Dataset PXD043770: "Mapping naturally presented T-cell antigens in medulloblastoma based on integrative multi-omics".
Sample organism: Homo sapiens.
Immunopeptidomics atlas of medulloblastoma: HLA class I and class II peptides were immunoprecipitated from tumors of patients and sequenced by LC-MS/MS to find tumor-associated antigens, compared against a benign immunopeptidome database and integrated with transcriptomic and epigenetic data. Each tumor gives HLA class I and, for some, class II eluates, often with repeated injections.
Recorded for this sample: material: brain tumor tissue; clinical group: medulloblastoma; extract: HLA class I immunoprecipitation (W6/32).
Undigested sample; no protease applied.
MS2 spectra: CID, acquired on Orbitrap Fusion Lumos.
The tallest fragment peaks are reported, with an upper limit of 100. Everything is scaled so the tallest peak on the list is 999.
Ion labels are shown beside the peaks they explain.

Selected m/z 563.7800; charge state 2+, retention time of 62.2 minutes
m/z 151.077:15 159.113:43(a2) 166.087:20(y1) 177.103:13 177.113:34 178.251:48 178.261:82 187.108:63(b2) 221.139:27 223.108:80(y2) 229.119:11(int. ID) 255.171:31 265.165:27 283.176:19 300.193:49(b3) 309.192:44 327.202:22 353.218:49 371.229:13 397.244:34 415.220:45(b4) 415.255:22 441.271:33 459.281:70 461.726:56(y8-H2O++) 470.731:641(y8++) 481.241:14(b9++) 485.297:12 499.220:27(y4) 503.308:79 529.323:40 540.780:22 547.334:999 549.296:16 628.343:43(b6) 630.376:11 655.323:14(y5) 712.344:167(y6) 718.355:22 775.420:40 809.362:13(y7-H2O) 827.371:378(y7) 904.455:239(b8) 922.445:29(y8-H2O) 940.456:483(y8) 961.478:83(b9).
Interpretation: SVIDGRFEGF, probability 99%
Chemical formula: C51H75N13O16
Calculated mass: 1125.5455 Da
Precursor error: -0.0 ppm
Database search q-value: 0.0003
Source protein: Disintegrin and metalloproteinase domain-containing protein 10 (ADAM10, O14672)
Residues: 118-127
Species: Homo sapiens
Precursor neutral mass: 1125.545 Da
Residues the ladder does not order: S1-V2, F7-E8